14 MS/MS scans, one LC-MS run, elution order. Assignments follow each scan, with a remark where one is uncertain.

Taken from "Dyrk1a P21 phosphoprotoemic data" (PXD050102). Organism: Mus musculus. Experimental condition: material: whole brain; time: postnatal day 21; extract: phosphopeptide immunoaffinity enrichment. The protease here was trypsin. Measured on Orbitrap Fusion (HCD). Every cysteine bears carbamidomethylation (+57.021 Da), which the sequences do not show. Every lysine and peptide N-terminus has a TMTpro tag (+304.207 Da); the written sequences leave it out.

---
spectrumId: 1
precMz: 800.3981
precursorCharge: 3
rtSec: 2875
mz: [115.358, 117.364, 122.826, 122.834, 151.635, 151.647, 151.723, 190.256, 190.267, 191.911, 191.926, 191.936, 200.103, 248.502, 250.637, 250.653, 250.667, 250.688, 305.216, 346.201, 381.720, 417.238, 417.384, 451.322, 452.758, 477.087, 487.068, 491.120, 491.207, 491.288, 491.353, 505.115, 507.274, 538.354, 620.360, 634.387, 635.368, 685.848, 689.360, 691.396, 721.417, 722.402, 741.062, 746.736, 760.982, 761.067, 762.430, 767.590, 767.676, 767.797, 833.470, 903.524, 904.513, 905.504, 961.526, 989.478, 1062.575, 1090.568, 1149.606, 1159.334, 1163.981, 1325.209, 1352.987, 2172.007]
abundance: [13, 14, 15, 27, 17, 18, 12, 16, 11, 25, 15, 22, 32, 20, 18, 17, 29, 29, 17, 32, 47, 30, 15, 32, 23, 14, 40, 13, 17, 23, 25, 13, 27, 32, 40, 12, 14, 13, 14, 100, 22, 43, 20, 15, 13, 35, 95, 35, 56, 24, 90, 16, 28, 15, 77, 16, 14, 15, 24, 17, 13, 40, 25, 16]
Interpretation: SDIAAAQQSGM(+15.99)SLS(+79.97)NSK - 60% or SDIAAAQQS(+79.97)GM(+15.99)SLSNSK - 20% or SDIAAAQQSGM(+15.99)S(+79.97)LSNSK - 15%
The doubt is over which residue is modified.
Labelled peaks (first sequence):
- whole tag, 305.216
- y1, 451.322
- b2, 507.274
- y2, 538.354
- b3, 620.360
- y3-H2O, 634.387
- y3-NH3, 635.368
- b4, 691.396
- y4-H3PO4, 721.417
- b5, 762.430
- b6, 833.470
- b7, 961.526

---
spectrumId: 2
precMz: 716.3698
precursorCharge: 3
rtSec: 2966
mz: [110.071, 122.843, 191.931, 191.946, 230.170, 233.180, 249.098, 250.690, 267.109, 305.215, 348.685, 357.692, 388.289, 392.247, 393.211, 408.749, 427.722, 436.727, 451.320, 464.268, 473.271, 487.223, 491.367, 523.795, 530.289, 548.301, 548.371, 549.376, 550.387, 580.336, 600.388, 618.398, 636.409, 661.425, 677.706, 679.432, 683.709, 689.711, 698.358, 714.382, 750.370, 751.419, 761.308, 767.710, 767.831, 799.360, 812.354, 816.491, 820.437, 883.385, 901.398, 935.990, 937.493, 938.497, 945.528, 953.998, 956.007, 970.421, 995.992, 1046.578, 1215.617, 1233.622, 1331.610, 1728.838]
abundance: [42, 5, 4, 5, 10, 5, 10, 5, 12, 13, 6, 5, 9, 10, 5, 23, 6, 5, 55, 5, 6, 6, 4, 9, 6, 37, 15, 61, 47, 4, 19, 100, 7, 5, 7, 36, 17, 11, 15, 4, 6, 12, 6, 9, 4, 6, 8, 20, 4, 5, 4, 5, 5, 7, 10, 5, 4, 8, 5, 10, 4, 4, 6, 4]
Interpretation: SSS(+79.97)PSASLTEHEVK - 85% or SS(+79.97)SPSASLTEHEVK - 15%
The doubt is over which residue is modified.
Elemental formula: C76[13C]14H150N19[15N]4O34P
Labelled peaks (first sequence):
- imm(H), 110.071
- int(EH-H2O), 249.098
- int(EH), 267.109
- whole tag, 305.215
- b1, 392.247
- y4 2+, 408.749
- y1, 451.320
- y5-H2O 2+, 464.268
- y5 2+, 473.271
- y6 2+, 523.795
- b3-H3PO4, 548.301
- y2, 550.387
- y7 2+, 580.336
- y3-H2O, 661.425
- y3, 679.432
- parent-H3PO4 3+, 683.709
- b12-H3PO4 2+, 750.370
- y11 2+, 751.419
- b12 2+, 799.360
- b5-H2O, 812.354
- y4, 816.491
- b6-H2O, 883.385
- b6, 901.398
- y5, 945.528
- b7-H2O, 970.421
- y6, 1046.578
- b10-H3PO4, 1233.622
- b10, 1331.610

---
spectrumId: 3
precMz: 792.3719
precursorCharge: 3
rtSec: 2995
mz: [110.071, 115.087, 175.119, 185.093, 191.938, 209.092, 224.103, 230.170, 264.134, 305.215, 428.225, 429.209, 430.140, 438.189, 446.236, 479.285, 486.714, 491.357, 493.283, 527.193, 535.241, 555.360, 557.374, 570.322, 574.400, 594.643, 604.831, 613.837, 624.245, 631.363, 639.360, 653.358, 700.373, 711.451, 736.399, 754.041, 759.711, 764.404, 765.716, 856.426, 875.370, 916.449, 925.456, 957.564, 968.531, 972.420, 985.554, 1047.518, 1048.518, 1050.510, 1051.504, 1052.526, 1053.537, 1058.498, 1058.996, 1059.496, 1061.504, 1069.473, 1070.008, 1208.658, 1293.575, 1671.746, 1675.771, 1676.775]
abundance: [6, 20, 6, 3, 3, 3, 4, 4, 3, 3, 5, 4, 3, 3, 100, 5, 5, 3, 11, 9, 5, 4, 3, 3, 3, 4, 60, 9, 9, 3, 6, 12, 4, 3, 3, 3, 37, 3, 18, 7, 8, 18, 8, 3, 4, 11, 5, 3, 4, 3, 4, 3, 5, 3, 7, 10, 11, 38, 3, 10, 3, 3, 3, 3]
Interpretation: RLPGPCPGS(+79.97)PPPCGDPSSR - 90%
Elemental formula: C90[13C]7H157N28[15N]2O33PS2
Labelled peaks:
- y1, 175.119
- int(PS), 185.093
- whole tag, 305.215
- y4-H2O, 428.225
- y4-NH3, 429.209
- int(PCGD), 430.140
- y8 2+, 438.189
- y4, 446.236
- y9 2+, 486.714
- b6 2+, 493.283
- int(PPCGD), 527.193
- y10 2+, 535.241
- b2-NH3, 557.374
- b8 2+, 570.322
- b2, 574.400
- b9-H3PO4 2+, 604.831
- int(PPPCGD), 624.245
- b10-H3PO4 2+, 653.358
- b4-NH3, 711.451
- parent-H3PO4 3+, 759.711
- y8, 875.370
- b15-H3PO4 2+, 916.449
- a6, 957.564
- b6-NH3, 968.531
- y9, 972.420
- b6, 985.554
- y10, 1069.473
- b9-H3PO4, 1208.658

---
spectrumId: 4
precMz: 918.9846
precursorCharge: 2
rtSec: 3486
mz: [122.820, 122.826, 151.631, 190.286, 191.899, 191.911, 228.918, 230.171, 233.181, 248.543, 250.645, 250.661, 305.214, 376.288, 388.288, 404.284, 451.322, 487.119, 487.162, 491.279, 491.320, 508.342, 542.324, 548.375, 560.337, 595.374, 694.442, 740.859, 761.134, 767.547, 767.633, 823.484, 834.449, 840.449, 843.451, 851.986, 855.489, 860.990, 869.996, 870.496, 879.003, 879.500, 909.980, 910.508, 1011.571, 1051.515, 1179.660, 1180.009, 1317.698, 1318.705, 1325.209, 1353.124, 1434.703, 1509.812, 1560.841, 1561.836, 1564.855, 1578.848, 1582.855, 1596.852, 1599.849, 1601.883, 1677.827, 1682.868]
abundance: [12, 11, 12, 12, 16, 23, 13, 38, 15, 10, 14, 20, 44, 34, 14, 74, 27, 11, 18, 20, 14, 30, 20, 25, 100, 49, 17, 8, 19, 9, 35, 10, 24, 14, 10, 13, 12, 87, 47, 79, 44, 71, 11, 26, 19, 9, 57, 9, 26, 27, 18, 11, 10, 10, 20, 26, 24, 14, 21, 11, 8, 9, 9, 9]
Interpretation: VSS(+79.97)PATSEVSGK - 99%
Elemental formula: C63[13C]14H132N15[15N]4O29P
Labelled peaks:
- whole tag, 305.214
- a1, 376.288
- b1, 404.284
- y1, 451.322
- b2, 491.320
- y2, 508.342
- b3-H3PO4, 560.337
- y3, 595.374
- y4, 694.442
- y5, 823.484
- parent-H3PO4 2+, 869.996
- parent-H3PO4 2+ iso1, 870.496
- parent-H2O 2+, 909.980
- y6, 910.508
- y7, 1011.571
- y9, 1179.660

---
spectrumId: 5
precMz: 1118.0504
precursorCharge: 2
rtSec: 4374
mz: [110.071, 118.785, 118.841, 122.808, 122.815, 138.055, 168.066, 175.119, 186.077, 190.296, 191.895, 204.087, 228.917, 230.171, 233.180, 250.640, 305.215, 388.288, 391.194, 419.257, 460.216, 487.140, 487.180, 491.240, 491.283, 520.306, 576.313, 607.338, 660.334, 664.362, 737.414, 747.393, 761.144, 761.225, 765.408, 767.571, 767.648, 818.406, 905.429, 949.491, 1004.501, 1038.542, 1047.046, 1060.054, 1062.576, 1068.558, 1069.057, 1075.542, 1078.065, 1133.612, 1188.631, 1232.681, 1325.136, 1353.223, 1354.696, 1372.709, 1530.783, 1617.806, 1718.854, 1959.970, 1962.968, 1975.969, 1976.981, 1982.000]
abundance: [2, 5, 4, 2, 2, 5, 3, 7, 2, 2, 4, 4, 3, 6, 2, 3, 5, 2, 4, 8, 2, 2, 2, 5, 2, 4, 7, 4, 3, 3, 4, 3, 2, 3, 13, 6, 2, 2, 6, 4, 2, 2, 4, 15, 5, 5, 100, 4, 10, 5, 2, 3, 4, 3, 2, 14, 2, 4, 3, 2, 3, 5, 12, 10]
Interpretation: NTSGTPSIAVSGTSLS(+79.97)SER - 80% or NTSGTPSIAVSGTS(+79.97)LSSER - 15%
The doubt is over which residue is modified.
Labelled peaks (first sequence):
- y1, 175.119
- whole tag, 305.215
- y3, 391.194
- b1, 419.257
- y4-H3PO4, 460.216
- b2, 520.306
- b3, 607.338
- y6-H3PO4, 660.334
- b4, 664.362
- a5, 737.414
- b5-H2O, 747.393
- b5, 765.408
- y8-H3PO4, 818.406
- y9-H3PO4, 905.429
- b7, 949.491
- y10-H3PO4, 1004.501
- b8, 1062.576
- parent-H3PO4 2+, 1069.057
- y11-H3PO4, 1075.542
- b9, 1133.612
- y12-H3PO4, 1188.631
- b10, 1232.681
- y14-H3PO4, 1372.709
- y16-H3PO4, 1530.783
- y17-H3PO4, 1617.806
- y18-H3PO4, 1718.854

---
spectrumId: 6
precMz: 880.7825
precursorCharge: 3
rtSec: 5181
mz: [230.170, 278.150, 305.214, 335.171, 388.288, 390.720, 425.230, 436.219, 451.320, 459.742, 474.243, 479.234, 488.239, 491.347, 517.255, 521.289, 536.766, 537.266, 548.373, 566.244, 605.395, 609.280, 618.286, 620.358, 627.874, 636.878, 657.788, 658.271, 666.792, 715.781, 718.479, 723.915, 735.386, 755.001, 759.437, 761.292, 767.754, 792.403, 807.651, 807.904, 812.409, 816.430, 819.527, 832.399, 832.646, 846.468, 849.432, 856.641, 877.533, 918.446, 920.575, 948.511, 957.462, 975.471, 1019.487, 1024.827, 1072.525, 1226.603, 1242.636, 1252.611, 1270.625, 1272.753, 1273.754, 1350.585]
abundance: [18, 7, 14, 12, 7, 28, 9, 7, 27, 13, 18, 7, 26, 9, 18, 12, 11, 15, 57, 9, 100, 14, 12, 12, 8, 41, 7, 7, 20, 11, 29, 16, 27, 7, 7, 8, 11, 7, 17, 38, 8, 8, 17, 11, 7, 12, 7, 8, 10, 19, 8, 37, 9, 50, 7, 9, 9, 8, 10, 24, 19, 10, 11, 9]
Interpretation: SEVDGGS(+79.97)GPPTPGPTTTLGPK - 99%
Elemental formula: C99[13C]14H185N24[15N]4O41P
Labelled peaks:
- whole tag, 305.214
- y1, 451.320
- b2, 521.289
- y2, 548.373
- y3, 605.395
- b3, 620.358
- y10-H2O 2+, 627.874
- y10 2+, 636.878
- y4, 718.479
- b4, 735.386
- b5, 792.403
- y5, 819.527
- b6, 849.432
- b7-H3PO4, 918.446
- y6, 920.575
- b8-H3PO4, 975.471
- b9-H3PO4, 1072.525
- b11-H3PO4, 1270.625
- y10, 1272.753
- y10 iso1, 1273.754
- b11-H2O, 1350.585

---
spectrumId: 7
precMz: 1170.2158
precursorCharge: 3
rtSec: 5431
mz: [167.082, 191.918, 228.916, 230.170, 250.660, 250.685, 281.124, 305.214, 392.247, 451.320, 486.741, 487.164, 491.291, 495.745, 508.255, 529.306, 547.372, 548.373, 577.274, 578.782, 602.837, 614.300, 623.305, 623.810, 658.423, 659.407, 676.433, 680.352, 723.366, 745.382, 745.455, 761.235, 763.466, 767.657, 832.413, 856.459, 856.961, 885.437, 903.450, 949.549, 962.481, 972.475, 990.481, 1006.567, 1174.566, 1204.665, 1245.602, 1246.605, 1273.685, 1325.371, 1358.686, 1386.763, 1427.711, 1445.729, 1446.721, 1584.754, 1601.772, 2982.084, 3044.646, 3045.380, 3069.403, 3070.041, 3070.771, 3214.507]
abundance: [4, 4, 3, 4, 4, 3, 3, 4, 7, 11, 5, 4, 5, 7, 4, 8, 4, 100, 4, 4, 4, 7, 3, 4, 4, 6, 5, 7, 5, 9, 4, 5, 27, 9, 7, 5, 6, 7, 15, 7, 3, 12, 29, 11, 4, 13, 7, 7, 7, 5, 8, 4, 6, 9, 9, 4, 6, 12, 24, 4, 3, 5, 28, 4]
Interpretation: SHSESASPSALSSS(+79.97)PNNLS(+79.97)PTGWSQPK - 90% or SHSESASPSALSS(+79.97)SPNNLS(+79.97)PTGWSQPK - 5%
The doubt is over which residue is modified.
Elemental formula: C131[13C]14H230N36[15N]4O56P2
Labelled peaks (first sequence):
- whole tag, 305.214
- b1, 392.247
- y1, 451.320
- b7-H2O 2+, 486.741
- b7 2+, 495.745
- b2, 529.306
- y2, 548.373
- b9-H2O 2+, 578.782
- y8 2+, 602.837
- b10-H2O 2+, 614.300
- b10 2+, 623.305
- b10 2+ iso1, 623.810
- y3-H2O, 658.423
- y3-NH3, 659.407
- y3, 676.433
- b12 2+, 723.366
- b4, 745.382
- y4-H2O, 745.455
- y4, 763.466
- b5, 832.413
- y13-H3PO4 2+, 856.459
- y13-H3PO4 2+ iso1, 856.961
- b6-H2O, 885.437
- b6, 903.450
- y5, 949.549
- b7-H2O, 972.475
- b7, 990.481
- y6, 1006.567
- b9, 1174.566
- y8, 1204.665
- b10, 1245.602
- b10 iso1, 1246.605
- y9-H3PO4, 1273.685
- b11, 1358.686
- y10-H3PO4, 1386.763
- b12-H2O, 1427.711
- b12, 1445.729
- b12 iso1, 1446.721
- b14-H3PO4, 1601.772

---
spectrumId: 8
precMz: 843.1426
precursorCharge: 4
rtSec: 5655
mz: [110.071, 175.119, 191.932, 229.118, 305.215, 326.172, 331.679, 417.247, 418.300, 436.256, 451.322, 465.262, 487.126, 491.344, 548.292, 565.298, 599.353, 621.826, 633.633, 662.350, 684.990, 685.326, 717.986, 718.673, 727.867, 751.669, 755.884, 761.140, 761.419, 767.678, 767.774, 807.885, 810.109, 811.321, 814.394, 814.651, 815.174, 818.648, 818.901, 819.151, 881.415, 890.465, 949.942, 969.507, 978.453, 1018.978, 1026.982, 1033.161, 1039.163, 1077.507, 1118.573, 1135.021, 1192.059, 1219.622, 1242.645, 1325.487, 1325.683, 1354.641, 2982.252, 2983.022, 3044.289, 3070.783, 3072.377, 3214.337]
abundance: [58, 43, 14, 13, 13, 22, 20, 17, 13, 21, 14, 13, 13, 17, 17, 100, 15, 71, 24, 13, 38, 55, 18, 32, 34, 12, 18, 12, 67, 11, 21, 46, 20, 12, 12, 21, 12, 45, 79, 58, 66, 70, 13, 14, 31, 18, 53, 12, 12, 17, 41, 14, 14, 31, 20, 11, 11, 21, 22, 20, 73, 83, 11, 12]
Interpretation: MEPVELDTPGHFCPDSPESSRLS(+79.97)LER - 75% or MEPVELDTPGHFCPDSPESS(+79.97)RLSLER - 10% or MEPVELDTPGHFCPDSPES(+79.97)SRLSLER - 10%
The doubt is over which residue is modified.
Labelled peaks (first sequence):
- imm(H), 110.071
- y1, 175.119
- int(VE), 229.118
- whole tag, 305.215
- int(EPV), 326.172
- y3, 417.247
- b1, 436.256
- y8-H3PO4 2+, 465.262
- b2, 565.298
- y5-H3PO4, 599.353
- y11-H3PO4 2+, 621.826
- b3, 662.350
- y13-H3PO4 2+, 727.867
- b11 2+, 755.884
- b4, 761.419
- y14-H3PO4 2+, 807.885
- parent-H3PO4 4+, 818.648
- parent-H3PO4 4+ iso1, 818.901
- parent-H3PO4 4+ iso2, 819.151
- y15-H3PO4 2+, 881.415
- b5, 890.465
- y16-H3PO4 2+, 949.942
- y17-H3PO4 2+, 978.453
- y18-H3PO4 2+, 1026.982
- y19-H3PO4 2+, 1077.507
- b7, 1118.573
- y20-H3PO4 2+, 1135.021
- b8, 1219.622
- y11-H3PO4, 1242.645

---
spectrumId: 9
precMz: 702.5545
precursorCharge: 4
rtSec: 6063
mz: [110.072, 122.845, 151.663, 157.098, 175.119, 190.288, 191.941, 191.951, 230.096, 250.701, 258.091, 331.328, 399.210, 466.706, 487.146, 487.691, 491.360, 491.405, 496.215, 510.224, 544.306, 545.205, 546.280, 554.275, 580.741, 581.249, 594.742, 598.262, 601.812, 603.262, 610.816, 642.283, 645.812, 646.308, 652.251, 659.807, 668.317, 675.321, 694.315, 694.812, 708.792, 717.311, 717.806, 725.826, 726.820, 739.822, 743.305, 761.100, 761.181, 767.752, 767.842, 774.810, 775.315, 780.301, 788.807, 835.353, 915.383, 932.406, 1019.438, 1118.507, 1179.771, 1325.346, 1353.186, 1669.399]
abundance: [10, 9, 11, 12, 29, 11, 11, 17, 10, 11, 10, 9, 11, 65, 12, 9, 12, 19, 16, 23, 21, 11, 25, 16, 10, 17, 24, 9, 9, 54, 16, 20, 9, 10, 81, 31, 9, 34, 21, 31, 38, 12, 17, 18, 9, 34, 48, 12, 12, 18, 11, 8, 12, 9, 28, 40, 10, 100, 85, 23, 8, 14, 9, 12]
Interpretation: S(+79.97)TS(+79.97)PHDVDLCLVSPCEFSHR - 70% or S(+79.97)T(+79.97)SPHDVDLCLVSPCEFSHR - 15% or ST(+79.97)S(+79.97)PHDVDLCLVSPCEFSHR - 10%
The doubt is over which residue is modified.
Labelled peaks (first sequence):
- imm(H), 110.072
- y1, 175.119
- int(PC-CO), 230.096
- int(PC), 258.091
- y3, 399.210
- y7 2+, 466.706
- b5 2+, 487.691
- b6-H3PO4 2+, 496.215
- y8 2+, 510.224
- b6 2+, 545.205
- y4, 546.280
- b7 2+, 594.742
- b8-H3PO4 2+, 603.262
- b3-H3PO4, 642.283
- b8 2+, 652.251
- b9-H3PO4 2+, 659.807
- y5, 675.321
- b9 2+, 708.792
- b10-H3PO4 2+, 739.822
- b10 2+, 788.807
- y6, 835.353
- y7-NH3, 915.383
- y7, 932.406
- y8, 1019.438
- y9, 1118.507

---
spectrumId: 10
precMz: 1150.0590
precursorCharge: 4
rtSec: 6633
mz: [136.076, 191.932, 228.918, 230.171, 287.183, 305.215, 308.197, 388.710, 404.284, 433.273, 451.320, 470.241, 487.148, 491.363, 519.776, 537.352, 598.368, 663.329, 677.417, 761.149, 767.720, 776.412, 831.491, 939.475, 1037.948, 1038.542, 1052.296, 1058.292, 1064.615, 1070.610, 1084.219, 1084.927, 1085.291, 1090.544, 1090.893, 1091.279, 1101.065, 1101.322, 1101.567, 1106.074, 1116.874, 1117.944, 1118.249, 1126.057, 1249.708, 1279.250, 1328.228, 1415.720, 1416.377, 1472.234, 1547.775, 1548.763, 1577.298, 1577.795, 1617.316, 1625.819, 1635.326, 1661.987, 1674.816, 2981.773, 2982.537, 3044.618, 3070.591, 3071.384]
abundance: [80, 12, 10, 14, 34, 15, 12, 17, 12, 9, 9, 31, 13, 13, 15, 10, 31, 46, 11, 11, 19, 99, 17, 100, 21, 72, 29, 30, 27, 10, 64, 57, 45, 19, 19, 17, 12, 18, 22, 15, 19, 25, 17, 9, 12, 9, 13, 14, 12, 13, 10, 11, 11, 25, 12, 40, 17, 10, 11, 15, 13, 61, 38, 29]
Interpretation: QDDIYVLPPLPEEEKHS(+79.97)S(+79.97)EEEDEKQWQAR - 90%
Elemental formula: C177[13C]21H307N43[15N]6O71P2
Labelled peaks:
- imm(Y), 136.076
- whole tag, 305.215
- int(LPP), 308.197
- b1, 433.273
- b3, 663.329
- b4, 776.412
- b5, 939.475
- b6, 1038.542
- y7, 1249.708
- y22-H3PO4 2+, 1674.816

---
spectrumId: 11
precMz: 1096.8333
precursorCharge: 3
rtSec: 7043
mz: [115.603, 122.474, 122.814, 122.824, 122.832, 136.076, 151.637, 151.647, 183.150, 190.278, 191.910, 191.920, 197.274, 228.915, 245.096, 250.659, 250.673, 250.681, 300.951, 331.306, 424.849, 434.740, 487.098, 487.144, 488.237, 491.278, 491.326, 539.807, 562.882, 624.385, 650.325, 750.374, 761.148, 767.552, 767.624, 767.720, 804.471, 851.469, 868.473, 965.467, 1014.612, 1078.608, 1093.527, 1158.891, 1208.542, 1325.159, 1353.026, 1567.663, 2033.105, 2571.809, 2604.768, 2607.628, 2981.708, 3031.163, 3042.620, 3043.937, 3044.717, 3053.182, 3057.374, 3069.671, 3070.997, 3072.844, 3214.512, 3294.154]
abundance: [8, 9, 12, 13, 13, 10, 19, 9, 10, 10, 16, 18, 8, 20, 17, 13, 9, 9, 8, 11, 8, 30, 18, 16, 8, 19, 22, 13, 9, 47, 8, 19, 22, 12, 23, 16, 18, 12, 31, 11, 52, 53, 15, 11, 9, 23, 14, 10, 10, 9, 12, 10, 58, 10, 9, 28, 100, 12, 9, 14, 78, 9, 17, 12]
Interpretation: GSWDSQQDGS(+79.97)GYESDGAVPLPM(+15.99)PGPVVR - 35% or GSWDSQQDGSGYES(+79.97)DGAVPLPM(+15.99)PGPVVR - 30% or GSWDSQQDGSGY(+79.97)ESDGAVPLPM(+15.99)PGPVVR - 20%
The doubt is over which residue is modified.
Labelled peaks (first sequence):
- imm(Y), 136.076
- y8 2+, 434.740
- y9 2+, 491.278
- y10 2+, 539.807
- y6, 624.385
- b4, 750.374
- y8-CH4SO, 804.471
- y8, 868.473
- b6, 965.467
- y10-CH4SO, 1014.612
- y10, 1078.608
- b7, 1093.527
- b8, 1208.542

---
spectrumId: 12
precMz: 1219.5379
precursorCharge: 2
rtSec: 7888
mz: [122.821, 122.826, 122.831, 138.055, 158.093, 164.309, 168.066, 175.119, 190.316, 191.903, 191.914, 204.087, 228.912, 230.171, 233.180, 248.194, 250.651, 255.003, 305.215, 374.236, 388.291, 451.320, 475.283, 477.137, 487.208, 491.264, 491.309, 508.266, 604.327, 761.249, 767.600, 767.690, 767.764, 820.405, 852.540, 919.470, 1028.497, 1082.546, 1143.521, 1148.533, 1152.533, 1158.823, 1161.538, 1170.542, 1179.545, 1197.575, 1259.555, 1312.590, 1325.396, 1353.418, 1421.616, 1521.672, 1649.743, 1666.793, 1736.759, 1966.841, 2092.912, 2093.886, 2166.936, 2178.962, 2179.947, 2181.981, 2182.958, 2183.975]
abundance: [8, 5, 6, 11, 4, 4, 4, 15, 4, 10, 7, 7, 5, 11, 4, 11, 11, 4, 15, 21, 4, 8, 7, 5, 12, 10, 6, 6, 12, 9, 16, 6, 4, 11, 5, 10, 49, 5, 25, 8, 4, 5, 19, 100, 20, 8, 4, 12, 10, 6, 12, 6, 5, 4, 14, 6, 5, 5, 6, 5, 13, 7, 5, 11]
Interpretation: S(+79.97)TESEVYDDGTNTFFWR - 99%
Elemental formula: C99[13C]7H150N23[15N]2O39P
Labelled peaks:
- y1-NH3, 158.093
- y1, 175.119
- whole tag, 305.215
- b2-H3PO4, 475.283
- y3, 508.266
- b3-H3PO4, 604.327
- b5-H3PO4, 820.405
- b6-H3PO4, 919.470
- y8, 1028.497
- b7-H3PO4, 1082.546
- y9, 1143.521
- parent-H3PO4 2+, 1170.542
- b8-H3PO4, 1197.575
- b9-H3PO4, 1312.590
- y11, 1421.616
- y13, 1649.743
- y14, 1736.759
- y16, 1966.841

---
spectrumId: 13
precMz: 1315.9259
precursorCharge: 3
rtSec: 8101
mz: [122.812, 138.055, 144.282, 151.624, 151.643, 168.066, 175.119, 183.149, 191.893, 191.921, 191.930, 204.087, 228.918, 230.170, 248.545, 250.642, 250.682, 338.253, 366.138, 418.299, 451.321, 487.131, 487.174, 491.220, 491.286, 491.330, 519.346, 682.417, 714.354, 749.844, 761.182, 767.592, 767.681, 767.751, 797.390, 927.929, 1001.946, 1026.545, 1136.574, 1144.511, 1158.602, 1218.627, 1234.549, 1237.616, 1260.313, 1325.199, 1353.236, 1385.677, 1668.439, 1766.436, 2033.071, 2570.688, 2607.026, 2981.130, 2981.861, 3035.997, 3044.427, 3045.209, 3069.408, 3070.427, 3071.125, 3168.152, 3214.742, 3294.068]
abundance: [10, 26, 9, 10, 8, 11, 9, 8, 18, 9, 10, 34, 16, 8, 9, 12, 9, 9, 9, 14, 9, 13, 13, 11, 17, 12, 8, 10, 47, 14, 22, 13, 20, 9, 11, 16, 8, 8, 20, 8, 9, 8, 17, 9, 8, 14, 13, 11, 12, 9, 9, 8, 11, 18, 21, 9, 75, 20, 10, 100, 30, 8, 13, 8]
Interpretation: LTYSQEM(+15.99)CDNIQDM(+15.99)LGDLFTPIET(+79.97)PEAQNR - 90%
Elemental formula: C157[13C]7H259N40[15N]2O62PS3
Labelled peaks:
- y1, 175.119
- b1, 418.299
- b2, 519.346
- b3, 682.417
- y6, 714.354
- y7-H3PO4, 797.390
- b6, 1026.545
- y10-H3PO4, 1136.574
- y10, 1234.549
- y11-H3PO4, 1237.616

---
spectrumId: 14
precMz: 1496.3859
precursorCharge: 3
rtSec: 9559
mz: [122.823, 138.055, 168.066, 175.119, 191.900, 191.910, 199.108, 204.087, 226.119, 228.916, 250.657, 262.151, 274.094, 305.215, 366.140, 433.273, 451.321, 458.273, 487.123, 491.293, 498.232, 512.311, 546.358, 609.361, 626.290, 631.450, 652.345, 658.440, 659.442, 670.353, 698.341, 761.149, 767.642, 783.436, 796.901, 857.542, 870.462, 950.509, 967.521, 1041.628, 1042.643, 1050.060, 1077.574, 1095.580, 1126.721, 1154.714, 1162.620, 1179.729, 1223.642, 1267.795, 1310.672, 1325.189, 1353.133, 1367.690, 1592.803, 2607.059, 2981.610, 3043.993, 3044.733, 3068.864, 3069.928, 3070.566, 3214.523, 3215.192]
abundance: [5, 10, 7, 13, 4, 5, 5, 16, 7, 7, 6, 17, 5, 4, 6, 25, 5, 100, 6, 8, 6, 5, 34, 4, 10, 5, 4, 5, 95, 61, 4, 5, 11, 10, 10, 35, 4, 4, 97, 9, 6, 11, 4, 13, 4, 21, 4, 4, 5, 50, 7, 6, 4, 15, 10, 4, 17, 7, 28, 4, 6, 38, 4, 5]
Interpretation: QILPTPSLIPTIQEEEDS(+79.97)DEDCPQGSQQPSLPDPVSR - 70% or QILPTPSLIPT(+79.97)IQEEEDSDEDCPQGSQQPSLPDPVSR - 25%
The doubt is over which residue is modified.
Labelled peaks (first sequence):
- y1, 175.119
- int(PT), 199.108
- int(PQ), 226.119
- y2, 262.151
- whole tag, 305.215
- b1, 433.273
- y4, 458.273
- int(PQGSQ), 498.232
- b2, 546.358
- int(PTPSLI), 609.361
- int(PQGSQQ), 626.290
- a3, 631.450
- y6-H2O, 652.345
- b3, 659.442
- y6, 670.353
- int(PTIQEE), 698.341
- y7, 783.436
- y15 2+, 796.901
- b5, 857.542
- y8, 870.462
- y9, 967.521
- b7, 1041.628
- y10-H2O, 1077.574
- y10, 1095.580
- a8, 1126.721
- b8, 1154.714
- y11, 1223.642
- b9, 1267.795
- y12, 1310.672
- y13, 1367.690
- y15, 1592.803